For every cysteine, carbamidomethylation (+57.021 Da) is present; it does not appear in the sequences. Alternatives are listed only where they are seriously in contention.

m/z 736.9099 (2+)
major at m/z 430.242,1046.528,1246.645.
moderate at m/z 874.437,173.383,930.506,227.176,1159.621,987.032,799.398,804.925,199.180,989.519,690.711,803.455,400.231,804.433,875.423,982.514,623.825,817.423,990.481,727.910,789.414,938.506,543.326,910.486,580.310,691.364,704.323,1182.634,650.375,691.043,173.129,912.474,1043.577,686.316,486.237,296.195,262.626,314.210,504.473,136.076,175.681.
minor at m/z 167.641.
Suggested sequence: LLSLGDAM(+15.99)LIPTGR
Assignment confidence: 0.99
Mods: oxidation on M8 | Elemental formula: C64H113N17O20S | Calculated mass: 1471.8069 Da | Source protein: S-adenosylmethionine:tRNA ribosyltransferase-isomerase (queA, A0A0D8FXP3) | Taxon: Ferrimicrobium acidiphilum | Precursor neutral mass: 1471.805 Da
Peak labels: {"y4": 430.242, "y10": 1046.528, "y12": 1246.645, "b9": 930.506, "b2": 227.176, "y11": 1159.621, "b8-H2O": 799.398, "a2": 199.180, "y9": 989.519, "y7": 803.455, "y12++": 623.825, "b8": 817.423, "precursor-H2O++": 727.910, "y5": 543.326, "y11++": 580.310, "b9-H2O": 912.474, "b10": 1043.577, "b3-H2O": 296.195, "b3": 314.210}

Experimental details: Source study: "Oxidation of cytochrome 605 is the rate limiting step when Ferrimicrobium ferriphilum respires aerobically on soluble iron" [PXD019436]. The sample derives from Ferrimicrobium acidiphilum DSM 19497. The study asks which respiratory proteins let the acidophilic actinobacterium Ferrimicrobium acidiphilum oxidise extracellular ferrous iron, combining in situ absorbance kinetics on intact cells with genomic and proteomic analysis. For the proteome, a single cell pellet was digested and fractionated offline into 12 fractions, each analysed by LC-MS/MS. Sample details: strain: DSM 19497; material: cells. The protein sample was treated with trypsin for digestion. Spectra from Orbitrap Fusion, fragmentation method HCD.